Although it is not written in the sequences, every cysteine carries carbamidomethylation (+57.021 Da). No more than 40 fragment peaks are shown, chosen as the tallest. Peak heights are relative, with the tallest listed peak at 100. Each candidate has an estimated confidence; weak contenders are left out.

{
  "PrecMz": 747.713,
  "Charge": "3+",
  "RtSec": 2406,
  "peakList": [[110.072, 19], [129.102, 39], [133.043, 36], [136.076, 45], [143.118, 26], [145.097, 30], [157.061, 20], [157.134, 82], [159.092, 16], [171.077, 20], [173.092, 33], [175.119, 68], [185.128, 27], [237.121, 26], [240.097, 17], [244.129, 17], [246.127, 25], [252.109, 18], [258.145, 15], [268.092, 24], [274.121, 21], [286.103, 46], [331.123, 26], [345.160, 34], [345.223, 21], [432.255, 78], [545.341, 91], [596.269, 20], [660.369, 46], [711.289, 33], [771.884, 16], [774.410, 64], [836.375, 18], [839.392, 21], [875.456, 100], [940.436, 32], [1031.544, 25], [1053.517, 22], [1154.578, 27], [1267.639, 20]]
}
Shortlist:
* AICIVHNETATGVTNDISAVR, very high
Chemical formula: C93H157N29O33S | Theoretical neutral mass: 2240.1219 Da | Explained intensity: 65% | Order taken from the database: A1-I2, I4-T11, G12-V13, A19-V20
Annotation:
mz,ion
175.119,y1
345.223,y3
432.255,y4
545.341,y5
660.369,y6
774.410,y7
875.456,y8
1031.544,y10
185.128,b2
345.160,b3
940.436,b18-NH3²⁺
157.134,a2
145.097,internal TA-CO
173.092,internal TA
246.127,internal IC-CO
252.109,internal HN
258.145,internal TGV
274.121,internal IC
331.123,internal TND
110.072,imm H
133.043,imm C(cam)

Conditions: Species of origin: Arabidopsis thaliana. The study examines how abscisic acid signalling regulates mRNA translation efficiency in Arabidopsis through the RNA-binding proteins GRP7 and GRP8. In this proteomics part, FLAG-tagged ribosomal protein eL18 was immunoprecipitated from transgenic seedlings to identify ribosome-associated proteins, with wild-type Col-0 seedlings as the negative control. Protein cleavage by trypsin. How were the ions fragmented? By HCD.